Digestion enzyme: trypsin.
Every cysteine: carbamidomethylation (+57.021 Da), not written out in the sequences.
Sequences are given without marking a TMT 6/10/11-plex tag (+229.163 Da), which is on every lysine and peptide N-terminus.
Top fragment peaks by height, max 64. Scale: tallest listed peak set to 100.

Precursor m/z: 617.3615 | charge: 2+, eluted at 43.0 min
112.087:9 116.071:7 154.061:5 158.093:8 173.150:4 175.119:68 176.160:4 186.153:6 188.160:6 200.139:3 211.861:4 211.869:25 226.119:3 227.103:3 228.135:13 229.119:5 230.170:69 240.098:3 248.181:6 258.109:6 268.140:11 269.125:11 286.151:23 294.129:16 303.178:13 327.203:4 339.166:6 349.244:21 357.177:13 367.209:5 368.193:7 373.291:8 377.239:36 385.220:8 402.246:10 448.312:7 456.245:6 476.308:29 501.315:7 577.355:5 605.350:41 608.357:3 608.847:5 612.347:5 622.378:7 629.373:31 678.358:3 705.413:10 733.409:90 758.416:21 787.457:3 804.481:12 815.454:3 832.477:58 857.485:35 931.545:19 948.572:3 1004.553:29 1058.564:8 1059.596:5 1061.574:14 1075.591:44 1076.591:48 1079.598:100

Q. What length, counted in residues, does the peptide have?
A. 8 residues.

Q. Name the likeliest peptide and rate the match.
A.
  FVEQVVQR (confidence 99%)

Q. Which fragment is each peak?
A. 112.087: imm(R-NH3) | 158.093: y1-NH3 | 175.119: y1 | 200.139: QV-CO internal | 228.135: QV internal | 229.119: VE internal | 230.170: whole tag | 240.098: EQ-H2O internal | 258.109: EQ internal | 286.151: y2-NH3 | 303.178: y2 | 327.203: QVV internal | 339.166: VEQ-H2O internal | 349.244: a1 | 357.177: VEQ internal | 377.239: b1 | 385.220: y3-NH3 | 402.246: y3 | 448.312: a2 | 456.245: VEQV internal | 476.308: b2 | 501.315: y4 | 577.355: a3 | 605.350: b3 | 608.357: precursor-H2O++ | 608.847: precursor-NH3++ | 612.347: y5-NH3 | 629.373: y5 | 705.413: a4 | 733.409: b4 | 758.416: y6 | 804.481: a5 | 815.454: b5-NH3 | 832.477: b5 | 857.485: y7 | 931.545: b6 | 1059.596: b7

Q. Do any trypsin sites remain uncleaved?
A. Zero.

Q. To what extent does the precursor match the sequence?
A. m/z calculated: 617.3613. Resulting error: +0.4 ppm.